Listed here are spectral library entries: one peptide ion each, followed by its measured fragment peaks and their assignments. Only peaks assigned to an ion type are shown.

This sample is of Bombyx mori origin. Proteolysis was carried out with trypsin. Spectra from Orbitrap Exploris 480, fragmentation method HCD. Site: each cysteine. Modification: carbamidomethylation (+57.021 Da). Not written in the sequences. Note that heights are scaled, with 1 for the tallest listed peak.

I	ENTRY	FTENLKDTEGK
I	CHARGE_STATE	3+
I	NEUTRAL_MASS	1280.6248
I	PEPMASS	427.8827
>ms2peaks
147.11 / 1.00 [y1]
186.12 / 0.09 [y2-H2O]
204.13 / 0.27 [y2]
221.13 / 0.14 [a2]
434.23 / 0.09 [y4]
452.74 / 0.08 [y8++]
508.26 / 0.09 [y9-H2O++]
549.25 / 0.18 [y5]
567.79 / 0.16 [y10++]
677.35 / 0.26 [y6]
790.43 / 0.10 [y7]
904.48 / 0.12 [y8]
END
Estimated probability: 99%

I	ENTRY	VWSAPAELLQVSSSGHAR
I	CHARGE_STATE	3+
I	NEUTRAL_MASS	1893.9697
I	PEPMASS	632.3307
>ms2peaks
159.08 / 0.09 [internal-SA]
159.09 / 0.37 [imm W]
169.10 / 0.28 [internal-AP]
175.12 / 0.33 [y1]
215.14 / 0.09 [internal-EL-CO]
242.15 / 0.11 [internal-LQ]
243.14 / 0.09 [internal-EL]
246.16 / 0.08 [y2]
258.16 / 0.43 [a2]
286.16 / 0.37 [b2]
298.14 / 0.54 [internal-PAE]
355.18 / 0.13 [b3-H2O]
373.19 / 0.09 [b3]
411.23 / 0.42 [internal-PAEL]
426.21 / 0.08 [b4-H2O]
440.24 / 0.11 [y4]
456.22 / 0.09 [y9-NH3++]
524.31 / 0.14 [internal-PAELL]
527.27 / 0.12 [y5]
614.31 / 0.41 [y6]
652.37 / 0.12 [internal-PAELLQ]
701.33 / 1.00 [y7]
726.38 / 0.27 [y14++]
800.40 / 0.69 [y8]
836.43 / 0.08 [b8-H2O]
910.45 / 0.10 [y9-H2O]
911.44 / 0.15 [y9-NH3]
928.46 / 0.86 [y9]
1041.55 / 0.59 [y10]
1154.63 / 0.23 [y11]
1283.68 / 0.13 [y12]
1354.71 / 0.11 [y13]
END
Estimated probability: 99%

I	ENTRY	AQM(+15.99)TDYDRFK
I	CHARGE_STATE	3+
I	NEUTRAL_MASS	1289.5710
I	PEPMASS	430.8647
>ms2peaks
136.08 / 1.00 [imm Y]
147.11 / 0.17 [y1]
183.08 / 0.12 [b2-NH3]
200.10 / 0.12 [b2]
364.69 / 0.12 [y5++]
422.21 / 0.09 [y6++]
450.28 / 0.10 [y3]
463.72 / 0.08 [y7-H2O++]
472.73 / 0.08 [y7++]
514.25 / 0.05 [y8-CH4SO++]
546.25 / 0.03 [y8++]
548.29 / 0.07 [y4-NH3]
565.31 / 0.15 [y4]
601.27 / 0.04 [y9-H2O++]
601.77 / 0.04 [y9-NH3++]
728.37 / 0.22 [y5]
843.40 / 0.17 [y6]
944.45 / 0.10 [y7]
END
Estimated probability: 99%

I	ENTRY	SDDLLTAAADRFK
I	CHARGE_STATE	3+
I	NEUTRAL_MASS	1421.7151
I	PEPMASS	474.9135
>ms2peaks
173.09 / 0.25 [internal-TA]
175.07 / 0.59 [a2]
187.14 / 0.24 [internal-LT-CO]
197.13 / 0.13 [internal-LT-H2O]
199.18 / 0.21 [internal-LL-CO]
201.12 / 0.66 [internal-DL-CO]
203.07 / 0.65 [b2]
215.14 / 0.22 [internal-LT]
227.18 / 0.09 [internal-LL]
229.12 / 0.41 [internal-DL]
231.06 / 0.14 [internal-DD]
294.18 / 0.09 [y2]
300.08 / 0.10 [b3-H2O]
318.09 / 0.69 [b3]
342.21 / 0.08 [internal-DLL]
344.15 / 0.12 [internal-DDL]
354.20 / 0.17 [y6++]
389.71 / 0.15 [y7++]
440.24 / 0.32 [y8++]
450.28 / 0.20 [y3]
487.78 / 0.06 [y9-H2O++]
496.78 / 0.22 [y9++]
553.32 / 0.07 [y10++]
565.31 / 0.20 [y4]
610.83 / 0.06 [y11++]
636.35 / 0.53 [y5]
690.36 / 0.08 [y6-NH3]
707.39 / 0.90 [y6]
778.42 / 0.99 [y7]
879.47 / 1.00 [y8]
END
Estimated probability: 99%